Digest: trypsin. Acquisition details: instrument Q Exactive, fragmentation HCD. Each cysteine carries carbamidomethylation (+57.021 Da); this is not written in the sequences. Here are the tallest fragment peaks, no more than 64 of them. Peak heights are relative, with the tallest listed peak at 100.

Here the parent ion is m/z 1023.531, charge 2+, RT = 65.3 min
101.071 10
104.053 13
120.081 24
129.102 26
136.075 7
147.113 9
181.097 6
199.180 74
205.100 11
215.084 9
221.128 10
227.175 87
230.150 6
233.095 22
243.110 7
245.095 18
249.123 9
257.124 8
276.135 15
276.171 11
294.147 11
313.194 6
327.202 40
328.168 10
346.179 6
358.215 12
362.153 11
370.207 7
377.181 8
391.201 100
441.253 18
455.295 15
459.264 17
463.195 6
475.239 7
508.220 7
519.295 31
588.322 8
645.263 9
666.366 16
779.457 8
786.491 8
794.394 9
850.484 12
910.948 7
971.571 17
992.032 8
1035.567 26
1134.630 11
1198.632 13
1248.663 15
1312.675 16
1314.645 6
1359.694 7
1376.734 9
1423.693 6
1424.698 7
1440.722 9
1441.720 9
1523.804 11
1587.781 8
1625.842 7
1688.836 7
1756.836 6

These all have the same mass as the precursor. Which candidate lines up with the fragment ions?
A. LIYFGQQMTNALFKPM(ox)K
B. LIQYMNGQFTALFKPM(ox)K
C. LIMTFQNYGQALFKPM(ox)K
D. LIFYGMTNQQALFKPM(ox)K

The answer is LIMTFQNYGQALFKPM(ox)K, option C.

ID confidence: secure
Peak assignments:
ion	m/z
y1+	147.113
y2+	294.147
y3+	391.201
y4+	519.295
y5+	666.366
y6+	779.457
y7+	850.484
y9+	1035.567
y10+	1198.632
y11+	1312.675
y12+	1440.722
y13+	1587.781
y13++	794.394
y14+	1688.836
b2+	227.175
b3+	358.215
b4+	459.264
y1-H2O+	129.102
y2-CH4SO+	230.150
y2-H2O+	276.135
y3-CH4SO+	327.202
y4-CH4SO+	455.295
y7-CH4SO+	786.491
y9-CH4SO+	971.571
y10-CH4SO+	1134.630
y12-CH4SO+	1376.734
y12-NH3+	1423.693
y13-CH4SO+	1523.804
b4-H2O+	441.253
b5-H2O+	588.322
a2+	199.180
MT-CO internal	205.100
MT-H2O internal	215.084
TF-CO internal	221.128
MT internal	233.095
QN internal	243.110
PM(ox) internal	245.095
TF internal	249.123
GQA internal	257.124
FK internal	276.171
IMT-H2O internal	328.168
IMT internal	346.179
GQAL internal	370.207
TFQ internal	377.181
QNYG internal	463.195
MTFQ internal	508.220
imm Q	101.071
imm M	104.053
imm F	120.081
imm Y	136.075
y12-NH3+ 13C	1424.698
y12+ 13C	1441.720